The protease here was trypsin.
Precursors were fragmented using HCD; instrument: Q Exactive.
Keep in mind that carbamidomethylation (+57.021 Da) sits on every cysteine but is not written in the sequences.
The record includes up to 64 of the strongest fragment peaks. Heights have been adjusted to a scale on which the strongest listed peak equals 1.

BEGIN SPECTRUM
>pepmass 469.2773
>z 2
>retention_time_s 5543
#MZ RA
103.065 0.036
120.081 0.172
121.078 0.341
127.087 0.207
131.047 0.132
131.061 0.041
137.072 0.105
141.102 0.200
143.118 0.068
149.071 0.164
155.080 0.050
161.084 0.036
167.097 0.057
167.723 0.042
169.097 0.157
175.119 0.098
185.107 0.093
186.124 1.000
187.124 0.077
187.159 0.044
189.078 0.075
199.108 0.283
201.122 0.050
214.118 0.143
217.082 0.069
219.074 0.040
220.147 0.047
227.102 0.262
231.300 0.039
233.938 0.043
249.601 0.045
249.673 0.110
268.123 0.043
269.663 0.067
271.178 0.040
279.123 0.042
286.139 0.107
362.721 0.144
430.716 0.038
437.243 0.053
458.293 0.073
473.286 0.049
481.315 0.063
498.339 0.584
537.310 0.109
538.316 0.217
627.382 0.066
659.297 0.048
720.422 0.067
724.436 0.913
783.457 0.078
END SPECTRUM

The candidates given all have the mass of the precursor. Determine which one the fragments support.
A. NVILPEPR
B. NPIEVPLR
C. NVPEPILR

The answer is C. The b and y ions that match come to 4 for A, 1 for B and 7 for C.

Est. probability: 95%
Ion assignments: y1 (175.119), a2 (186.124), int. PE-CO (199.108), b2 (214.118), int. PE (227.102), y4++ (249.673), y2-NH3 (271.178), y6++ (362.721), y4-NH3 (481.315), y4 (498.339), y5 (627.382), y6 (724.436)